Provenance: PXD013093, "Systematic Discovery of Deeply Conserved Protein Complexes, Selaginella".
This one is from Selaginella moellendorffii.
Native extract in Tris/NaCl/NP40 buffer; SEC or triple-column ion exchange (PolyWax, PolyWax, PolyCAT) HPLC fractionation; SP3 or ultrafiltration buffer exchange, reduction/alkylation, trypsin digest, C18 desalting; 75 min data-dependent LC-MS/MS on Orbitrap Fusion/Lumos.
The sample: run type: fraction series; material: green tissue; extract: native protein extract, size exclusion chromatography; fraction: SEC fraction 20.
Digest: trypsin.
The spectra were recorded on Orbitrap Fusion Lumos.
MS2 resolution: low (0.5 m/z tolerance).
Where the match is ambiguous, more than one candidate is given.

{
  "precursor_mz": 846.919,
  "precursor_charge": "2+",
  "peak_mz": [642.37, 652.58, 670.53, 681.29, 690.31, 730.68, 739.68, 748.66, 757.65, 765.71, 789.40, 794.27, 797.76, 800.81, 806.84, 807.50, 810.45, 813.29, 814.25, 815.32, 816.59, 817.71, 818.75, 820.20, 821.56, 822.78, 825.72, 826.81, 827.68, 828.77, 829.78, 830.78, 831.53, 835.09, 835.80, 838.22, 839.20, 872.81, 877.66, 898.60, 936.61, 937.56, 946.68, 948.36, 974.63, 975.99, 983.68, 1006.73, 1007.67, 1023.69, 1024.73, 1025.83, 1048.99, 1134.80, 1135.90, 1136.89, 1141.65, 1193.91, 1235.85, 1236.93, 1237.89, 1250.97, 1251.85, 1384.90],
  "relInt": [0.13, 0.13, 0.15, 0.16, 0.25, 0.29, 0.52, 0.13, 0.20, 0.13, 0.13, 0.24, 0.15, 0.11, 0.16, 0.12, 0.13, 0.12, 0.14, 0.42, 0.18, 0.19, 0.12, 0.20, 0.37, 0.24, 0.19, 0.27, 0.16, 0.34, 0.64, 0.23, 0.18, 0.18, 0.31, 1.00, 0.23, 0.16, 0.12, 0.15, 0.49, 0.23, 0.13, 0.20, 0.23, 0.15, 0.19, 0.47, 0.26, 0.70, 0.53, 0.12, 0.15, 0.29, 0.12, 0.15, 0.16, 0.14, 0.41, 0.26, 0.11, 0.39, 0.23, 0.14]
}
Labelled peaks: y7+ (821.56); y8+ +N[Deamidated] (936.61); y9+ +S (1023.69); y10+ +I (1136.89); y11+ +G (1193.91); y12+ +G (1250.97); b8+ (670.53); b9+ +S (757.65); b8-H2O+ (652.58); b13-H2O+ (1141.65); precursor-H2O++ (838.22); y8+ isotope (937.56); y9+ isotope (1024.73); y12+ isotope (1251.85)
ID: SGGIQGGISN[Deamidated]GETIVM[Oxidation]R
Confidence in the match: low
Not ruled out: -
Observed mass: 1691.823 Da